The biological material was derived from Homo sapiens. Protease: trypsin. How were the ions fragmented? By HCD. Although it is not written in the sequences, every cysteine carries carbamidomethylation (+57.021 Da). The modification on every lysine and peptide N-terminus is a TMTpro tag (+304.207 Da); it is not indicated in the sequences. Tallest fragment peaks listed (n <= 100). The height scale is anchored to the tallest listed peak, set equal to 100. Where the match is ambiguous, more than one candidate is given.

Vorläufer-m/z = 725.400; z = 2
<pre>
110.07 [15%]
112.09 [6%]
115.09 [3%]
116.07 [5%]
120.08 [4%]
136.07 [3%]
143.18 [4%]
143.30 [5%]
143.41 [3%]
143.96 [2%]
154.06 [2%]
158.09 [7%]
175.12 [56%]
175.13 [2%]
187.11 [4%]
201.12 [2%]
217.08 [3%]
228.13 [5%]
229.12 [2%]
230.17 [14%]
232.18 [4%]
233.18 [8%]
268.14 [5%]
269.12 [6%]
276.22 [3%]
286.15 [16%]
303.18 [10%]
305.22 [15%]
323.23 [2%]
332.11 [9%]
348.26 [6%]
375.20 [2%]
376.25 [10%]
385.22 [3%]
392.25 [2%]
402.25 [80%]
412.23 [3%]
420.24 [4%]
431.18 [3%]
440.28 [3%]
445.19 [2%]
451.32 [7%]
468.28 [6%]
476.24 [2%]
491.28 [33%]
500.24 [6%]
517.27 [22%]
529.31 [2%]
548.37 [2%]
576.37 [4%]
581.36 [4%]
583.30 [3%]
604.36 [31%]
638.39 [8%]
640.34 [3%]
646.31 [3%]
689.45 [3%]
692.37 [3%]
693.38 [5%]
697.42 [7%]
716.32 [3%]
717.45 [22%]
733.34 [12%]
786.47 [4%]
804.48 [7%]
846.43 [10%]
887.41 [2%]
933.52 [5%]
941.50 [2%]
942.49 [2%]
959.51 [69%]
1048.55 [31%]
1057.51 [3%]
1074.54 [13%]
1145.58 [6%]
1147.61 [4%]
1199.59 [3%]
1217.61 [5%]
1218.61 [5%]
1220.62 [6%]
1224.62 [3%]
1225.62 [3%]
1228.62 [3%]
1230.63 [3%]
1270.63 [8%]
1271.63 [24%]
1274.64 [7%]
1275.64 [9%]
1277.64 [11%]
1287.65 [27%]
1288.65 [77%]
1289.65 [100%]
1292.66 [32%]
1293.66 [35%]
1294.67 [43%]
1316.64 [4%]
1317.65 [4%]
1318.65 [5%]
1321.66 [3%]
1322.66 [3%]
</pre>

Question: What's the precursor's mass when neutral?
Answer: (m/z − 1.00728) × 2 = 1448.785 Da.

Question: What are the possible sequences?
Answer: ADLISEDVQR
Conf.: near certain
Next best: none found

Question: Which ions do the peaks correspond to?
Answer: y3+ = 402.25, y8+ = 959.51, y1+ = 175.12, b2+ = 491.28, b3+ = 604.36, b7+ = 1048.55, y4+ = 517.27, b4+ = 717.45, y2-NH3+ = 286.15, whole tag = 305.22, y9+ = 1074.54, y6+ = 733.34, b1+ = 376.25, y7+ = 846.43, y2+ = 303.18, int(SED) = 332.11, y1-NH3+ = 158.09, b5+ = 804.48, immonium R-NH3 = 112.09, a1+ = 348.26, y4-NH3+ = 500.24, int(VQ) = 228.13, b6+ = 933.52, b5-H2O+ = 786.47, b8+ = 1147.61, a3+ = 576.37, y3-NH3+ = 385.22, int(SEDV) = 431.18, y9-NH3+ = 1057.51, y5+ = 646.31, int(SE) = 217.08, y6-NH3+ = 716.32, a4+ = 689.45, int(DL) = 229.12, int(ISED) = 445.19, y8-H2O+ = 941.50, y8-NH3+ = 942.49, int(IS) = 201.12

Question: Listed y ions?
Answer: y1, y2, y3, y4, y5, y6, y7, y8 and y9.

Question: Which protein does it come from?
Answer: Rho guanine nucleotide exchange factor 1 (ARHGEF1, Q92888), residues 127 to 136.

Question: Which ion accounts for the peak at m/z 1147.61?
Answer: The peak at m/z 1147.61 is b8+: the first 8 residues (ADLISEDV), charge 1+.